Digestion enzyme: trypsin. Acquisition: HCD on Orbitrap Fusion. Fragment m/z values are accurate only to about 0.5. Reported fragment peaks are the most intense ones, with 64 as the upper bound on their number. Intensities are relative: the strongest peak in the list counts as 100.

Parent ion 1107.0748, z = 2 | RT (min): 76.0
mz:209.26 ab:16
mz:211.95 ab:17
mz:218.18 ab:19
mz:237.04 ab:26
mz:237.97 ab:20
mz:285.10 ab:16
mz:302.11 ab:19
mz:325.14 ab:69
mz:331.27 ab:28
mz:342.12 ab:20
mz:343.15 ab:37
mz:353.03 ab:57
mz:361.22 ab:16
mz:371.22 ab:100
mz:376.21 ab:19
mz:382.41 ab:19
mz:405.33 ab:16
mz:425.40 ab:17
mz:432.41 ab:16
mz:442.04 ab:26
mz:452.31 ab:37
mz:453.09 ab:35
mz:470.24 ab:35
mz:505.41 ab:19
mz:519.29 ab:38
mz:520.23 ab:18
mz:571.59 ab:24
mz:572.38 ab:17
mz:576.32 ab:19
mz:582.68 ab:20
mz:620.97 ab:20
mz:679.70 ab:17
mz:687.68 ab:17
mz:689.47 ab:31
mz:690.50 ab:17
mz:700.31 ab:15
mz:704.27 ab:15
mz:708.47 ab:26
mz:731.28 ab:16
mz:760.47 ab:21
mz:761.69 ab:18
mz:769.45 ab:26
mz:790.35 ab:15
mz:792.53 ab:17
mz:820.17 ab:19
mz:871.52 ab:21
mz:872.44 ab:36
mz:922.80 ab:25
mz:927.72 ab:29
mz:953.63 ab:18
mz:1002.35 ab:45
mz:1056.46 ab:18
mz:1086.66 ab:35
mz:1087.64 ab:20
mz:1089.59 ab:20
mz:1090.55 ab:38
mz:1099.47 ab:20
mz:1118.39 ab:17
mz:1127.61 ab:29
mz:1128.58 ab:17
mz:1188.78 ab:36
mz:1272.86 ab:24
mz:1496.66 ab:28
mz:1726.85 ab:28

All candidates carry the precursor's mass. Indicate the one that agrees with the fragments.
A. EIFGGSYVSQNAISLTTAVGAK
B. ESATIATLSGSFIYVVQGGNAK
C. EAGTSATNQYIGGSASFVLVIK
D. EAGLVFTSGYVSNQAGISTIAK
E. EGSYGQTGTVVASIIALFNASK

Answer D: EAGLVFTSGYVSNQAGISTIAK.

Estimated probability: 99%
Fragment assignments:
218.18,y2
331.27,y3
343.15,a4
371.22,b4
432.41,y4
452.31,b5-H2O
470.24,b5
519.29,y5
689.47,y7
690.50,y7 13C
700.31,b7-H2O
760.47,y8
871.52,y9-NH3
872.44,y17++
1089.59,y11
1188.78,y12
1726.85,y17-NH3